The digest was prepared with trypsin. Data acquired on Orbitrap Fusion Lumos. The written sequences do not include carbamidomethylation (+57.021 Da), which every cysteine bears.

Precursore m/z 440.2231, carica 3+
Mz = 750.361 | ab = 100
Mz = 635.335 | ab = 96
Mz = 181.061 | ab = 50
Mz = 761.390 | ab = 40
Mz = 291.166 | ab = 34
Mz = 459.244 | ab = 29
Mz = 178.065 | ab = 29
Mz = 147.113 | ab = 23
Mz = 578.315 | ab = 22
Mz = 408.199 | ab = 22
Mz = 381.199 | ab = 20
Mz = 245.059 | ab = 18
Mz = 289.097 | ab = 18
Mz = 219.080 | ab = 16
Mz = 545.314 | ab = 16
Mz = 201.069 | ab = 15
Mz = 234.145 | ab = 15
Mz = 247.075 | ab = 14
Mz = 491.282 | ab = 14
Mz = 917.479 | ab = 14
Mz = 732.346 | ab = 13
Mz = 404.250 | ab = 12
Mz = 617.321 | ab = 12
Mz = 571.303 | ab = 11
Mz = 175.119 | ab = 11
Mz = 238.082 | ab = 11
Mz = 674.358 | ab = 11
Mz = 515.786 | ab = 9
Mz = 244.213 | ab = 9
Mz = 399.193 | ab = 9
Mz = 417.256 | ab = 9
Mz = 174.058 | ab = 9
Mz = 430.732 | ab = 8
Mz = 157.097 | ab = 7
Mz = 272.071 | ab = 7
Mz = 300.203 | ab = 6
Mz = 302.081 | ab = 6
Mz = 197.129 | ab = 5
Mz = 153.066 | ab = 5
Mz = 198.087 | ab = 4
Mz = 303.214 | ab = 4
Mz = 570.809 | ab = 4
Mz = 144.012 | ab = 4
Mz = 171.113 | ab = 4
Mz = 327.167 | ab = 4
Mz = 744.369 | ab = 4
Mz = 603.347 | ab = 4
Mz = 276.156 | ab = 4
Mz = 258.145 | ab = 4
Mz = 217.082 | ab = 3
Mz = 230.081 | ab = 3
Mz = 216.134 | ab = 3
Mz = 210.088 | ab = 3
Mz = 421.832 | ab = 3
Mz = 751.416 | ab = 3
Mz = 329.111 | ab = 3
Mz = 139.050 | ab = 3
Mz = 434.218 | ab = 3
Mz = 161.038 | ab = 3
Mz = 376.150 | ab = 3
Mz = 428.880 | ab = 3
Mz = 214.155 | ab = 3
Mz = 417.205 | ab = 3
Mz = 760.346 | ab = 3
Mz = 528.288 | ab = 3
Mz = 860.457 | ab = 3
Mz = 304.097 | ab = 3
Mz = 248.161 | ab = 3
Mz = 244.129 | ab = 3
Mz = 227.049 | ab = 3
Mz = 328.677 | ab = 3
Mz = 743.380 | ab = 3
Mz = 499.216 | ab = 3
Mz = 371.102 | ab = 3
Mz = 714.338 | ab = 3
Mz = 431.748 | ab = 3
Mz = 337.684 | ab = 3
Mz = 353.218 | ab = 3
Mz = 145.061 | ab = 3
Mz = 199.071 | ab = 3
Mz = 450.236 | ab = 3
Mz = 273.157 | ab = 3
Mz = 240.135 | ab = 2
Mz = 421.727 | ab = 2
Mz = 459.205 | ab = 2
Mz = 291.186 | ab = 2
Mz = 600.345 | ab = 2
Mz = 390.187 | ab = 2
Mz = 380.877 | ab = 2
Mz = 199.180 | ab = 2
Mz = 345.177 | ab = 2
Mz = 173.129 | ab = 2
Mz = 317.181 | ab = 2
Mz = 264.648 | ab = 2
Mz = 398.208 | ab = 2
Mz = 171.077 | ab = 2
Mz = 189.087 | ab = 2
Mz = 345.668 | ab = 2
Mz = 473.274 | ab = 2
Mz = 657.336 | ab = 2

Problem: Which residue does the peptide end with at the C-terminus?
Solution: R = arginine.

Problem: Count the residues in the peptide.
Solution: A total of 11 residues.

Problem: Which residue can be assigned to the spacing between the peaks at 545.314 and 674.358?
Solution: Measured gap 129.044 versus residue mass 129.043: a match to glutamate (E).

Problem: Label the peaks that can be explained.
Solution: y(1) 175.119, y(2) 303.214, y(3) 417.256, y(4) 545.314, y(5) 674.358, y(5)^2 337.684, y(6) 761.390, y(6)^2 381.199, y(7) 860.457, y(7)^2 430.732, y(8) 917.479, y(8)^2 459.244, y(9)^2 515.786, b(2) 289.097, b(4) 459.205, y(4)-NH3 528.288, y(4)-NH3^2 264.648, y(5)-NH3 657.336, y(5)-H2O^2 328.677, y(6)-H2O 743.380, y(6)-NH3 744.369, y(7)-H2O^2 421.727, y(8)-H2O^2 450.236, y(10)-H2O^2 570.809, y(10)-NH3^2 571.303, b(2)-NH3 272.071, parent-H2O^3 434.218, int(GVS) 244.129

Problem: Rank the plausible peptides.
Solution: CQIGVSEQNKR - secure

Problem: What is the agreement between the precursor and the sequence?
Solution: Calculated m/z: 440.2226; error: +1.2 ppm.